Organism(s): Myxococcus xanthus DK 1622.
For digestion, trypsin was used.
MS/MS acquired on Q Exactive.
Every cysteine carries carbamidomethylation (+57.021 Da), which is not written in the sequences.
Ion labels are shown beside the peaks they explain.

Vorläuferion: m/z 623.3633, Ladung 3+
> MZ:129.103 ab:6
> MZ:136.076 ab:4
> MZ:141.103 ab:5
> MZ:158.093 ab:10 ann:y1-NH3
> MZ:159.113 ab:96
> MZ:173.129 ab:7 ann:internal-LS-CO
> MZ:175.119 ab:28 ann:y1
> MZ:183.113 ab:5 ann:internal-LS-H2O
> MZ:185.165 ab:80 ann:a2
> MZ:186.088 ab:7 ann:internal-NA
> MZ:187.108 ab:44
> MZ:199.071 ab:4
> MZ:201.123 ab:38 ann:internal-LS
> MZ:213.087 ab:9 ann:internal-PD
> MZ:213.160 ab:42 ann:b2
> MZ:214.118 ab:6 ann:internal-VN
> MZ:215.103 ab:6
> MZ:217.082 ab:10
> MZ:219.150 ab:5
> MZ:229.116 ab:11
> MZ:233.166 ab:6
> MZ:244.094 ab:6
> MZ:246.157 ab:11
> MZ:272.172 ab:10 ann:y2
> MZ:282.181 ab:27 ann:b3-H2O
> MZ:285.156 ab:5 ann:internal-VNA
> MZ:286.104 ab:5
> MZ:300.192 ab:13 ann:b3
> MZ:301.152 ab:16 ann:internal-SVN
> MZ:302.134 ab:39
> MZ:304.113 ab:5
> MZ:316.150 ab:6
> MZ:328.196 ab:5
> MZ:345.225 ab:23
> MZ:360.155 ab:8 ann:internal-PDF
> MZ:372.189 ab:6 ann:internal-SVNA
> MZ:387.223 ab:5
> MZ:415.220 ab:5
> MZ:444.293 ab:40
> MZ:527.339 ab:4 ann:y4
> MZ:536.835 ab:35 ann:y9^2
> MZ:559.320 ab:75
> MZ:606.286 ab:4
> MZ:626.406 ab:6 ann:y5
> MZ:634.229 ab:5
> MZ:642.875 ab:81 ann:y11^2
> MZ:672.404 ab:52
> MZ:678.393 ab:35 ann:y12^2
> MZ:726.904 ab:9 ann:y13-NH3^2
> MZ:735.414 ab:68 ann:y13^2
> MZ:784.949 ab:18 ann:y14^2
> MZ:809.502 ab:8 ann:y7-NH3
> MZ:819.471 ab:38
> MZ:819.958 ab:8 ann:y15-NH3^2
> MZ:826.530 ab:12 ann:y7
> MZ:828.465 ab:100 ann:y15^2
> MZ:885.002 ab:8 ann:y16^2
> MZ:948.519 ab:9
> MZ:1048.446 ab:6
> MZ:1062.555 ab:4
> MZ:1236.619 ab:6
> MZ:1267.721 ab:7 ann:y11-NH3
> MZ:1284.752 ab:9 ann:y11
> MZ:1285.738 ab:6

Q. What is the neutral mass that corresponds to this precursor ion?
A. A neutral mass of 1867.068 Da follows from (m/z − 1.00728) × 3.

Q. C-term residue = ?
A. Arginine (R)

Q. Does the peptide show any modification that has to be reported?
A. No.

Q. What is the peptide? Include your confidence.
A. VLSVNAPDFVTVVVRPR
ID confidence: 0.99
Probably co-isolated: SVDISESSNEFLDVVAR/3 at m/z 622.97, with b2 187.108, y2 246.157, b3 302.134, y3 345.225, b4 415.220, y4 444.293, y5 559.320, y6 672.404, y7 819.471, y8 948.519, b10 1048.446, y9 1062.555, y11 1236.619